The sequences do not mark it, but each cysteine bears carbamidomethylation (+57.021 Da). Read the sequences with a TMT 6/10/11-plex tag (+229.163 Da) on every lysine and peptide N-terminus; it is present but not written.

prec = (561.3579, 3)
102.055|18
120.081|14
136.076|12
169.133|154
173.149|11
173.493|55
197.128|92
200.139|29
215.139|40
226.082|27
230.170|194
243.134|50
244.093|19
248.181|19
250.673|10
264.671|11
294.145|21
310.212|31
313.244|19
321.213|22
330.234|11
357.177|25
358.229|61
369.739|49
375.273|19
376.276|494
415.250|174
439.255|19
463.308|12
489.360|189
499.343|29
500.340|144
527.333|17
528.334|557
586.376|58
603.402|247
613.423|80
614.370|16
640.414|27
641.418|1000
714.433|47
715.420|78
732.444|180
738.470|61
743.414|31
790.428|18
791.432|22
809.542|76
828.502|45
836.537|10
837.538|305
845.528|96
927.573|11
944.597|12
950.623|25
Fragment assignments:
376.28: y(1) +K
489.36: y(2) +L
603.40: y(3) +N
732.44: y(4) +E
845.53: y(5) +L
944.60: y(6) +V
358.23: b(1) +Q
415.25: b(2) +G
528.33: b(3) +L
641.42: b(4) +L
738.47: b(5) +P
837.54: b(6) +V
950.62: b(7) +L
586.38: y(3)-17
714.43: y(4)-18
715.42: y(4)-17
828.50: y(5)-17
927.57: y(6)-17
330.23: a(1)
500.34: a(3)
613.42: a(4)
809.54: a(6)
169.13: int PV-28
197.13: int PV
215.14: int LE-28
226.08: int EN-18
243.13: int LE
244.09: int EN
310.21: int LPV
357.18: int LEN
439.26: int PVLE
102.06: immonium E
230.17: tag ion
Peptide call: QGLLPVLENLK, 0.99
Chemical formula: C72[13C]8H138N16[15N]2O20 | Theoretical neutral mass: 1681.0544 Da | Mass error: -1.5 ppm | Backbone bonds with an ion: 10 of 10 | Precursor neutral mass: 1681.052 Da | Order taken from the database: none

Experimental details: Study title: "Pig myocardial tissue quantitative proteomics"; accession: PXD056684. The sample material stems from Sus scrofa domesticus. The sample was digested using trypsin. Precursors were fragmented using HCD; instrument: Orbitrap Fusion.